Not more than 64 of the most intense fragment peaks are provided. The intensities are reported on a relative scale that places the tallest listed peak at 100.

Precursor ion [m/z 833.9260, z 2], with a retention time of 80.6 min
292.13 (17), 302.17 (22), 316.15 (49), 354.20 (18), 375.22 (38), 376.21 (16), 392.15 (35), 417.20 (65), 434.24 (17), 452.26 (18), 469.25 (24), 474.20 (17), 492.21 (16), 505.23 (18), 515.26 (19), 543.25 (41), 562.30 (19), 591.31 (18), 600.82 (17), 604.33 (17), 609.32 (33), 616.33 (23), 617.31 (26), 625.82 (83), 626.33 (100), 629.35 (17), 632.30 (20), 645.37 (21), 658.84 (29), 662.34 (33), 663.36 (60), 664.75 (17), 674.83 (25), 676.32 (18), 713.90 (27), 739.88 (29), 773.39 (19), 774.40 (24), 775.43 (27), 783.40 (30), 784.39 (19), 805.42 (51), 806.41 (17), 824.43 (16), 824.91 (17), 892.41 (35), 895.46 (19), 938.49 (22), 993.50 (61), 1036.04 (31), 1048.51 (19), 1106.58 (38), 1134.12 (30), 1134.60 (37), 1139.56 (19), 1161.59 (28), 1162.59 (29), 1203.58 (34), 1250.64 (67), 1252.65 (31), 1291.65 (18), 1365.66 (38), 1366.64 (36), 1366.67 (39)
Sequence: TSIDPNTYITWIDK
Confidence: confident
Mods: none
Formula: C76H115N17O25
Monoisotopic mass: 1665.8250 Da
Mass error: +7.5 ppm
Intensity explained: 38%
Precursor neutral mass: 1665.837 Da
Labelled peaks:
  302.17 b3+
  375.22 y3+
  417.20 b4+
  617.31 y10-NH3++
  625.82 y10++
  626.33 y10++ iso1
  662.34 y5+
  674.83 y11-NH3++
  739.88 y12++
  774.40 y13-H2O++
  775.43 y6+
  783.40 y13++
  824.91 precursor-H2O++
  892.41 b8+
  938.49 y7+
  1250.64 y10+
  1365.66 y11+
  1366.67 y11+ iso1

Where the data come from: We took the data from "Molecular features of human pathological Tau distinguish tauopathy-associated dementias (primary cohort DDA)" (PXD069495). The sample was prepared from Homo sapiens. Cleaved with trypsin. MS/MS acquired on timsTOF Pro.